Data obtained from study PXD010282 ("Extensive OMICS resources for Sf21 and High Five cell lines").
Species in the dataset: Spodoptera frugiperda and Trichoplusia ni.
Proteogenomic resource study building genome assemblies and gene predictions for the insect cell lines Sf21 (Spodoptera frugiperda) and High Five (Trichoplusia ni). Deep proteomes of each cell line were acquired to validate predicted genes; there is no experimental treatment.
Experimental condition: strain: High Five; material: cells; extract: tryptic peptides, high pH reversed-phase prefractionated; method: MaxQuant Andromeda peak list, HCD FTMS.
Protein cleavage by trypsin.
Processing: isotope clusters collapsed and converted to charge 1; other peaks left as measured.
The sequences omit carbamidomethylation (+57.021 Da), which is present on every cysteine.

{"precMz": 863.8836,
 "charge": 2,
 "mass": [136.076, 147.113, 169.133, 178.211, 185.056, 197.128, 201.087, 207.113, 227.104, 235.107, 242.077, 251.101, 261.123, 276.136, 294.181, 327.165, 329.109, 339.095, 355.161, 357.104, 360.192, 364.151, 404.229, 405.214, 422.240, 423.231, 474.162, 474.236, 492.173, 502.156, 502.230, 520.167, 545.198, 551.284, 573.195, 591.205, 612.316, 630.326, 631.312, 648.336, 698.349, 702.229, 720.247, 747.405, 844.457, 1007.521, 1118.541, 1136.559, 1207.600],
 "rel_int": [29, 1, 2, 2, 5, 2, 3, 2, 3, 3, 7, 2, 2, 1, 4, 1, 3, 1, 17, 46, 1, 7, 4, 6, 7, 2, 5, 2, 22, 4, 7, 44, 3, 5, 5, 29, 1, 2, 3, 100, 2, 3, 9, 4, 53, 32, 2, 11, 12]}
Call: SN(-17.03)GDYAEYPVPEQFK
Estimated confidence: 75%
Close rivals: something unlisted - 25%
Measured neutral mass: 1725.753 Da
Annotated peaks: 136.076 [imm. Y] | 147.113 [y1] | 169.133 [PV-CO internal] | 185.056 [b2] | 197.128 [PV internal] | 201.087 [AE internal] | 207.113 [YA-CO internal] | 227.104 [PE internal] | 235.107 [YA internal] | 242.077 [b3] | 261.123 [YP internal] | 276.136 [QF internal] | 294.181 [y2] | 329.109 [a4] | 339.095 [b4-H2O] | 355.161 [PEQ internal] | 357.104 [b4] | 360.192 [YPV internal] | 364.151 [YAE internal] | 404.229 [y3-H2O] | 405.214 [y3-NH3] | 422.240 [y3] | 492.173 [a5] | 502.156 [b5-H2O] | 502.230 [PEQF internal] | 520.167 [b5] | 551.284 [y4] | 573.195 [b6-H2O] | 591.205 [b6] | 630.326 [y5-H2O] | 631.312 [y5-NH3] | 648.336 [y5] | 698.349 [PVPEQF internal] | 720.247 [b7] | 747.405 [y6] | 844.457 [y7] | 1007.521 [y8] | 1136.559 [y9] | 1207.600 [y10]